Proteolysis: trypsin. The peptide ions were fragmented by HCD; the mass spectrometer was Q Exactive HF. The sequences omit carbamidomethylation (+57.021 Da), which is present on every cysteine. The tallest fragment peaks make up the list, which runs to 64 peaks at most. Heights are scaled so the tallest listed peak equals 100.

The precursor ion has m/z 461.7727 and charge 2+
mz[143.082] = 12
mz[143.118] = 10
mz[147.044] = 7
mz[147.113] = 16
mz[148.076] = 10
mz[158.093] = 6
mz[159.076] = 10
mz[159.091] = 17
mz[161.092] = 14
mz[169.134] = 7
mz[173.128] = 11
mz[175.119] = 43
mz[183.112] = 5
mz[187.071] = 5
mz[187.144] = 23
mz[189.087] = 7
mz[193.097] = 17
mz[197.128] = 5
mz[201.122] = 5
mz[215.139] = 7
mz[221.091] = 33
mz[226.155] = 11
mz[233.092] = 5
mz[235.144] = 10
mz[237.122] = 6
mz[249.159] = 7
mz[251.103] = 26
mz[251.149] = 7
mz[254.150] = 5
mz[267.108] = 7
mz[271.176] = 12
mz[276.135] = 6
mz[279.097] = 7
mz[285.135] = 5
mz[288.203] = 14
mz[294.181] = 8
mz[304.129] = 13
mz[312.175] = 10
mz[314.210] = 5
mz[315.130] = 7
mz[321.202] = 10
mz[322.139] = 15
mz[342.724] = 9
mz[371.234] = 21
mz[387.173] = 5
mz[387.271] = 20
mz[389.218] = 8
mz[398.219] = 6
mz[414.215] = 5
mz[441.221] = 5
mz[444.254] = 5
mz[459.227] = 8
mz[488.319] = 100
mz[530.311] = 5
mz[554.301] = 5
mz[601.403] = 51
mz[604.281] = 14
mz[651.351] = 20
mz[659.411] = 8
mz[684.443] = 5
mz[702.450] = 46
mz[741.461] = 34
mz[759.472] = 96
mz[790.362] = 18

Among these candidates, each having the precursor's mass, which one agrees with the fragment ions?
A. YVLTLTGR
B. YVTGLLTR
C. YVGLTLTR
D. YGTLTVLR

D

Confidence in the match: 0.99
Assignments: 488.319 (y4) | 759.472 (y7) | 601.403 (y5) | 702.450 (y6) | 175.119 (y1) | 741.461 (y7-H2O) | 221.091 (b2) | 187.144 (int. TL-CO) | 371.234 (y7-H2O^2+) | 387.271 (y3) | 193.097 (a2) | 322.139 (b3) | 288.203 (y2) | 304.129 (b3-H2O) | 271.176 (y2-NH3) | 173.128 (int. TV-CO) | 159.076 (int. GT) | 342.724 (y6-H2O^2+) | 215.139 (int. TL) | 158.093 (y1-NH3) | 201.122 (int. TV) | 183.112 (int. TV-H2O) | 684.443 (y6-H2O) | 197.128 (int. TL-H2O)